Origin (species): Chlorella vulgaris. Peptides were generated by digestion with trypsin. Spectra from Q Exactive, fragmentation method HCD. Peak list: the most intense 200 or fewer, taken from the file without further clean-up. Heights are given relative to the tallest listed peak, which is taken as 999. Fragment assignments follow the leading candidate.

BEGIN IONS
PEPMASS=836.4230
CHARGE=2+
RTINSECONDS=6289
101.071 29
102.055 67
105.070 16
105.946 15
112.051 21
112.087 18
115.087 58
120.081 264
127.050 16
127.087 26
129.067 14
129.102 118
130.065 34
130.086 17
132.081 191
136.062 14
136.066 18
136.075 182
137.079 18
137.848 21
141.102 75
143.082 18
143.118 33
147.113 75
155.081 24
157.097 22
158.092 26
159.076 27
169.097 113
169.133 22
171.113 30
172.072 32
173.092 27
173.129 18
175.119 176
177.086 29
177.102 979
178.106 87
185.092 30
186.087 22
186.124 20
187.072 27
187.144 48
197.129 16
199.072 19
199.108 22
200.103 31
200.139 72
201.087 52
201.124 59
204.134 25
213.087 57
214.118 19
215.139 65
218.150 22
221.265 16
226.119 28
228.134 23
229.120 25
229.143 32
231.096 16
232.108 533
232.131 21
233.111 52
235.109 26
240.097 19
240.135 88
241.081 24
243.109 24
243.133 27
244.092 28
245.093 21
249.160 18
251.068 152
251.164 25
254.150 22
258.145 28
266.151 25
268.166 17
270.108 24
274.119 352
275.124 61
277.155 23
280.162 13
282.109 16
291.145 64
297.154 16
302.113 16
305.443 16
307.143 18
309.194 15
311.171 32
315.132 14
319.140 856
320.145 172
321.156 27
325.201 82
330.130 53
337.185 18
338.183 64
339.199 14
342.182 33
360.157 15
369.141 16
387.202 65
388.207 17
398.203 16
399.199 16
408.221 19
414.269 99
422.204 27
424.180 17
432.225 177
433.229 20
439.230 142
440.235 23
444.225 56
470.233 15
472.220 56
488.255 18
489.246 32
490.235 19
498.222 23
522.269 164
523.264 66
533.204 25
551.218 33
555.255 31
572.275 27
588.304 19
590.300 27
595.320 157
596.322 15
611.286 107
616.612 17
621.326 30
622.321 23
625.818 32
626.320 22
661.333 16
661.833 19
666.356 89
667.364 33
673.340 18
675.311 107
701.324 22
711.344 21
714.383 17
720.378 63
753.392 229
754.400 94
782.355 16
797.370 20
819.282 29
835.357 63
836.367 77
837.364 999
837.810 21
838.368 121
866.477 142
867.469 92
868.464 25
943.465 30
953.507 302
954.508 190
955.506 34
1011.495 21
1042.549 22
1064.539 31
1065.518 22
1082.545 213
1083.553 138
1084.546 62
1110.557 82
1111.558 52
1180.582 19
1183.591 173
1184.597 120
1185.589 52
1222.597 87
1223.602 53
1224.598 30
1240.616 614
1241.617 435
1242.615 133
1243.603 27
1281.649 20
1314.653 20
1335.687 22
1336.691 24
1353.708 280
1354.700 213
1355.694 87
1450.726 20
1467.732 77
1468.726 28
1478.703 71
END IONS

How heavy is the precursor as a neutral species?
1670.831 Da, obtained as 2 × (m/z − 1.00728).

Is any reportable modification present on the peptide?
Yes. What should be reported: carbamidomethylation on the N-terminus.

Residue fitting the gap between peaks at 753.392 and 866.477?
For a gap of 113.085, the match is leucine or isoleucine (L/I), with residue mass 113.084.

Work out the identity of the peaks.
175.119 y1 +R | 338.183 y2 +Y | 439.230 y3 +T | 595.320 y5 +GV | 666.356 y6 +A | 753.392 y7 +S | 866.477 y8 +L | 953.507 y9 +S | 1082.545 y10 +E | 1183.591 y11 +T | 1240.616 y12 +G | 1353.708 y13 +L | 1467.732 y14 +N | 319.140 b2 +(+57.02)-FN | 432.225 b3 +L | 489.246 b4 +G | 590.300 b5 +T | 158.092 y1-17 | 321.156 y2-17 | 422.204 y3-17 | 1064.539 y10-18 | 1065.518 y10-17 | 1222.597 y12-18 | 1335.687 y13-18 | 1336.691 y13-17 | 1450.726 y14-17 | 302.113 b2-17 | 472.220 b4-17 | 572.275 b5-18 | 701.324 b6-18 | 177.102 a1 | 291.145 a2 | 101.071 internal-AG-28 | 129.067 internal-AG | 129.102 internal-GV-28 | 143.118 internal-LG-28 | 157.097 internal-GV | 159.076 internal-GT | 171.113 internal-LG | 173.129 internal-SL-28 | 200.139 internal-NL-28 | 201.124 internal-SL | 213.087 internal-TE-18 | 228.134 internal-NL | 231.096 internal-TE | 240.135 internal-GVT-18 | 258.145 internal-GVT | 102.055 immonium E | 112.087 immonium R-17 | 120.081 immonium F | 136.075 immonium Y | 137.079 immonium Y M+1 | 178.106 a1 M+1 | 320.145 b2 M+1 | 433.229 b3 M+1 | 440.235 y3 M+1 | 596.322 y5 M+1 | 667.364 y6 M+1 | 754.400 y7 M+1 | 954.508 y9 M+1 | 955.506 y9 M+2 | 1083.553 y10 M+1 | 1184.597 y11 M+1 | 1223.602 y12-18 M+1 | 1224.598 y12-18 M+2 | 1241.617 y12 M+1 | 1242.615 y12 M+2 | 1354.700 y13 M+1 | 1355.694 y13 M+2 | 1468.726 y14 M+1

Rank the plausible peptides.
(+57.02)-FNLGTESLSAGVTYR (85%)